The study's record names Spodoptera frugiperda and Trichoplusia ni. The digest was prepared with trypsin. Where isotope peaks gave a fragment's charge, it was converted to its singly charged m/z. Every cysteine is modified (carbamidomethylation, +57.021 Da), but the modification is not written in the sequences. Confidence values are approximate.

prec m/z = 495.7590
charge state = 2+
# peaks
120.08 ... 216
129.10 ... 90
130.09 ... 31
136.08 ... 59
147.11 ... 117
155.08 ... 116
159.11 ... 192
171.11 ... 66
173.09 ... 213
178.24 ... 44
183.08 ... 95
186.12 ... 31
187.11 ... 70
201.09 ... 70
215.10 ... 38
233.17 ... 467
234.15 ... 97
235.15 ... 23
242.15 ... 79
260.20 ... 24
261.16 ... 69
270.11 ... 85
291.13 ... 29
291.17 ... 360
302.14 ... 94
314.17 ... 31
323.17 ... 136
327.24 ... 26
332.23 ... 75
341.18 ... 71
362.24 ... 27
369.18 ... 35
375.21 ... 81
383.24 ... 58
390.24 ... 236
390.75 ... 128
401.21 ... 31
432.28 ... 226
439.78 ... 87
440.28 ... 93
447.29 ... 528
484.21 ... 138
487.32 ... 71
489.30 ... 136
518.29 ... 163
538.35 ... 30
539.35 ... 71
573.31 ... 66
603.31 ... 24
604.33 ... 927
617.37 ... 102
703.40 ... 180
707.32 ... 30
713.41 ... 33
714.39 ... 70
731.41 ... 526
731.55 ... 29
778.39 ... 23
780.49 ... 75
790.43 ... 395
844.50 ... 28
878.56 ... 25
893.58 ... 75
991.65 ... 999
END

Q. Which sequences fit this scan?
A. EASVDVVGSK
Chance of being right: 99%
Close rivals: nothing close

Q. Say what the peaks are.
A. 129.10 y1-18, 130.09 y1-17, 147.11 y1, 173.09 a2, 183.08 b2-18, 201.09 b2, 234.15 y2, 270.11 b3-18, 291.17 y3, 302.14 SVD internal, 314.17 VDV internal, 369.18 b4-18, 390.24 y4, 401.21 SVDV internal, 484.21 b5-18, 489.30 y5, 604.33 y6, 703.40 y7, 790.43 y8

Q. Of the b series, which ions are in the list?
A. b2.